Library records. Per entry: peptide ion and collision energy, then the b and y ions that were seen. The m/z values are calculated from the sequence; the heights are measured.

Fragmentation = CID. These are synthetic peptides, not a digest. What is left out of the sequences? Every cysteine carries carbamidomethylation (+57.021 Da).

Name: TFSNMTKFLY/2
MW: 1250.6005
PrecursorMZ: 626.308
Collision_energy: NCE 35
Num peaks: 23
182.0812 147 y1
249.1234 137 b2
295.1652 121 y2
336.1554 23 b3
336.1918 23 y5 2+
442.2336 102 y3
450.1983 21 b4
458.7335 5 y7 2+
479.2286 120 b8 2+
502.2495 25 y8 2+
535.7706 664 b9 2+
570.3286 105 y4
575.7837 25 y9 2+
581.2388 178 b5
671.3763 231 y5
682.2865 82 b6
802.4167 65 y6
810.3815 174 b7
916.4597 71 y7
957.4499 399 b8
1003.4918 419 y8
1070.5339 999 b9
1150.5602 1 y9

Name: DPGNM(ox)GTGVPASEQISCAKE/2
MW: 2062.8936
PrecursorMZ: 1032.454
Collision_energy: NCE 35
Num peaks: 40
347.1925 10 y3
384.1514 7 b4
507.2232 27 y4
531.1868 24 b5
588.2083 11 b6
594.2552 113 y5
610.2848 3 y11 2+
688.3297 4 y13 2+
689.2559 32 b7
707.3392 41 y6
746.2774 41 b8
767.3643 4 y15 2+
835.3978 46 y7
840.8820 9 y16 2+
845.3458 478 b9
897.9035 9 y17 2+
926.4142 79 y18 2+
942.3986 14 b10
958.9275 12 b19 2+
964.4404 30 y8
974.9406 142 y19 2+
1013.4357 26 b11
1051.4724 81 y9
1100.4677 15 b12
1122.5095 14 y10
1219.5624 999 y11
1229.5103 25 b13
1318.6307 33 y12
1357.5688 23 b14
1375.6522 82 y13
1470.6530 67 b15
1476.6998 20 y14
1533.7213 47 y15
1557.6849 15 b16
1680.7567 12 y16
1717.7156 7 b17
1788.7527 14 b18
1794.7997 1 y17
1851.8212 3 y18
1916.8477 1 b19

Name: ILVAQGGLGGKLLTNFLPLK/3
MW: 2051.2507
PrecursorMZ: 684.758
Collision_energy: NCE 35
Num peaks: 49
227.1754 61 b2
260.1969 2 y2
309.2047 1 y5 2+
326.2438 37 b3
357.2496 39 y3
366.2262 1 y6 2+
397.2809 18 b4
416.7500 5 y7 2+
470.3337 26 y4
473.2920 7 y8 2+
497.8058 30 b11 2+
525.3395 28 b5
529.8340 2 y9 2+
554.3478 65 b12 2+
582.3610 16 b6
593.8815 2 y10 2+
610.8899 24 b13 2+
617.4021 13 y5
622.3923 31 y11 2+
639.3824 19 b7
650.9030 42 y12 2+
661.4138 14 b14 2+
707.4450 12 y13 2+
718.4352 8 b15 2+
731.4450 30 y6
735.9557 18 y14 2+
752.4665 16 b8
764.4665 142 y15 2+
791.9694 20 b16 2+
809.4880 6 b9
828.4958 123 y16 2+
832.4927 79 y7
848.5114 41 b17 2+
864.0143 378 y17 2+
866.5094 12 b10
897.0378 19 b18 2+
913.5486 999 y18 2+
945.5768 26 y8
953.5798 12 b19 2+
970.0906 80 y19 2+
994.6044 13 b11
1058.6609 8 y9
1107.6885 16 b12
1186.7559 1 y10
1220.7725 5 b13
1243.7772 1 y11
1300.7987 1 y12
1470.9043 1 y14
1527.9258 1 y15

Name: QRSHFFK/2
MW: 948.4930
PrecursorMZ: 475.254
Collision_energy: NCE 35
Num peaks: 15
147.1128 19 y1
255.1326 1 b4 2+
285.1670 12 b2
294.1812 691 y2
328.6668 2 b5 2+
333.1739 19 y5 2+
372.1990 20 b3
402.2010 3 b6 2+
411.2245 6 y6 2+
441.2496 5 y3
509.2579 3 b4
656.3263 999 b5
665.3406 46 y5
803.3947 27 b6
821.4417 13 y6

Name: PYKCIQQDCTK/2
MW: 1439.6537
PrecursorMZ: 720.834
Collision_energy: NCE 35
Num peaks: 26
248.1605 31 y2
261.1234 97 b2
326.1420 2 y5 2+
389.2183 141 b3
390.1713 49 y6 2+
408.1911 336 y3
517.2422 16 b8 2+
523.2181 175 y4
526.7286 12 y8 2+
549.2490 144 b4
590.7761 909 y9 2+
597.2575 10 b9 2+
647.7814 54 b10 2+
651.2767 207 y5
662.3331 214 b5
672.3077 364 y10 2+
779.3352 335 y6
790.3916 174 b6
892.4193 368 y7
918.4502 131 b7
1033.4772 398 b8
1052.4500 999 y8
1180.5449 205 y9
1193.5078 60 b9
1294.5554 55 b10
1343.6083 20 y10

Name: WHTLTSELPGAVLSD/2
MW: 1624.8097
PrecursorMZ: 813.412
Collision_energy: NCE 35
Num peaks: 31
324.1455 10 b2
334.1609 70 y3
425.1932 6 b3
428.2034 6 b7 2+
433.2293 51 y4
504.2664 7 y5
533.2719 2 b9 2+
538.2772 18 b4
561.2878 19 y6
597.3011 63 b11 2+
639.3250 39 b5
646.8353 444 b12 2+
658.3406 999 y7
703.3774 499 b13 2+
720.3724 14 y14 2+
726.3569 19 b6
746.8934 300 b14 2+
771.4247 165 y8
855.3995 115 b7
900.4673 11 y9
968.4836 982 b8
987.4993 43 y10
1065.5364 53 b9
1088.5470 28 y11
1122.5579 17 b10
1193.5950 231 b11
1201.6311 5 y12
1292.6633 353 b12
1302.6787 13 y13
1405.7474 38 b13
1439.7377 6 y14

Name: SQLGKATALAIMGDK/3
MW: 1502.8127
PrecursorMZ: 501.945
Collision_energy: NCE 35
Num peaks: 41
147.1128 19 y1
160.0842 5 y3 2+
216.0979 135 b2
257.6528 30 b5 2+
262.1397 34 y2
282.1465 51 y5 2+
293.1714 17 b6 2+
317.6651 59 y6 2+
319.1612 146 y3
329.1819 97 b3
343.6952 48 b7 2+
374.2071 74 y7 2+
379.2138 66 b8 2+
386.2034 43 b4
409.7257 74 y8 2+
435.7558 160 b9 2+
450.2017 272 y4
460.2495 141 y9 2+
471.2744 339 b10 2+
495.7681 361 y10 2+
514.2984 85 b5
527.8164 146 b11 2+
563.2858 270 y5
585.3355 42 b6
588.3263 299 y12 2+
593.3367 152 b12 2+
621.8474 112 b13 2+
634.3229 301 y6
644.8683 999 y13 2+
679.3608 106 b14 2+
686.3832 84 b7
708.8976 41 y14 2+
747.4069 80 y7
757.4203 120 b8
818.4440 35 y8
870.5043 44 b9
919.4918 7 y9
941.5414 50 b10
990.5289 6 y10
1054.6255 6 b11
1175.6453 1 y12

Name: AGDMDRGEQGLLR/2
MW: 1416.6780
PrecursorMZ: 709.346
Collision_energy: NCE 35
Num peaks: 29
244.0928 20 b3
288.2030 20 y2
352.1451 1 b7 2+
375.1333 3 b4
401.2871 15 y3
458.3085 67 y4
464.7698 778 y8 2+
490.1602 17 b5
509.2064 11 b10 2+
522.2833 26 y9 2+
565.7484 11 b11 2+
586.3671 236 y5
587.8035 999 y10 2+
622.2904 6 b12 2+
645.3170 130 y11 2+
646.2614 84 b6
673.8277 19 y12 2+
703.2828 15 b7
715.4097 27 y6
772.4312 241 y7
832.3254 183 b8
928.5323 23 y8
960.3840 51 b9
1017.4055 49 b10
1043.5592 3 y9
1130.4895 131 b11
1174.5997 2 y10
1243.5736 175 b12
1289.6267 5 y11

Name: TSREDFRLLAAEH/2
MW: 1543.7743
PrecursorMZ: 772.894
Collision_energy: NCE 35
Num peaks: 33
285.1194 14 y2
327.1845 7 y6 2+
345.1881 34 b3
356.1565 22 y3
405.2350 1 y7 2+
427.1936 28 y4
446.7172 36 b7 2+
474.2307 37 b4
478.7693 6 y8 2+
503.2592 15 b8 2+
536.2827 6 y9 2+
540.2776 19 y5
559.8013 49 b9 2+
589.2576 999 b5
595.3198 80 b10 2+
600.8040 11 y10 2+
630.8384 144 b11 2+
653.3617 49 y6
678.8546 30 y11 2+
695.3597 873 b12 2+
722.3706 22 y12 2+
736.3260 59 b6
809.4628 21 y7
892.4272 33 b7
956.5312 888 y8
1005.5112 9 b8
1071.5582 42 y9
1118.5953 24 b9
1189.6324 9 b10
1200.6007 41 y10
1260.6696 6 b11
1356.7019 7 y11
1389.7122 18 b12